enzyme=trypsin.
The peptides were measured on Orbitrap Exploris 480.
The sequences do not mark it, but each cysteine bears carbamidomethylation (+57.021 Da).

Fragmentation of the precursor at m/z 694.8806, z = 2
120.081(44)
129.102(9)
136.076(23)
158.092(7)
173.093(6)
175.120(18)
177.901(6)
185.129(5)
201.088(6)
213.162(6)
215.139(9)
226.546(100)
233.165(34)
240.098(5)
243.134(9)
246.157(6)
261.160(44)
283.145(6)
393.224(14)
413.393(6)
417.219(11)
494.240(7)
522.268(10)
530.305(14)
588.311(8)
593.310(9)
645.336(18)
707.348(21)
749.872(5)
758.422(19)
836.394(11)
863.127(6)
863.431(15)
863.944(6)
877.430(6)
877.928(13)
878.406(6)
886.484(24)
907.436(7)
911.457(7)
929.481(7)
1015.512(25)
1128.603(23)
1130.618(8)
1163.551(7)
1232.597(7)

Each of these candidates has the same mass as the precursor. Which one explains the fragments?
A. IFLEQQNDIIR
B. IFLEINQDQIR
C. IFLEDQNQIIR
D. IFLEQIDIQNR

Chosen: D (IFLEQIDIQNR).

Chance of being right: 99%
What each peak is: {"261.160": "b2", "120.081": "imm F", "233.165": "a2", "1015.512": "y8", "886.484": "y7", "1128.603": "y9", "758.422": "y6", "645.336": "y5", "175.120": "y1", "530.305": "y4", "417.219": "y3", "215.139": "internal LE-CO", "243.134": "internal LE", "158.092": "y1-NH3"}